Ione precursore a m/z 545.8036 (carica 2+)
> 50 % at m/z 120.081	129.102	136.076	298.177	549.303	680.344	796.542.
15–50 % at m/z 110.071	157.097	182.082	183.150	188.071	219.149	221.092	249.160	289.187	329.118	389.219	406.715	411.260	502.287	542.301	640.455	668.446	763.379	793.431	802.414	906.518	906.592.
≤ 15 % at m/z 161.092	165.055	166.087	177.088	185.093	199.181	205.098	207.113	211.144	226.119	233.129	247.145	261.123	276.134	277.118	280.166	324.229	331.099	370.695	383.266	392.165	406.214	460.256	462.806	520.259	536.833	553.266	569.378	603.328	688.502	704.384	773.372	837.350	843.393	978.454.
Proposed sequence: SPIIMPYKAA (99%)
PTMs: none | Formula: C51H83N11O13S | Precursor error: +3.1 ppm | Protein: Ensconsin (MAP7, Q14244) | Protein's organism: Homo sapiens | Residues whose order the peaks leave open: P6-Y7
Matched peaks: 136.076 imm Y | 157.097 a2 | 161.092 y2 | 185.093 b2 | 280.166 b3-H2O | 289.187 y3 | 298.177 b3 | 324.229 internal-PII | 383.266 a4 | 389.219 internal-PYK | 392.165 internal-MPY | 411.260 b4 | 460.256 internal-PYKA | 502.287 y9^2 | 520.259 internal-MPYK | 542.301 b5 | 549.303 y5 | 680.344 y6 | 793.431 y7 | 802.414 b7 | 906.518 y8

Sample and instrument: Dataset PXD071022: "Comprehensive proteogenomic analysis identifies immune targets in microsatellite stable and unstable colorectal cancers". Taxonomy: Homo sapiens. Sample details: material: primary tumor tissue (colon); clinical group: colorectal adenocarcinoma; extract: HLA class I peptides (W6/32 immunoprecipitation). These peptides were analyzed without prior protease digestion. Source instrument: Orbitrap Ascend.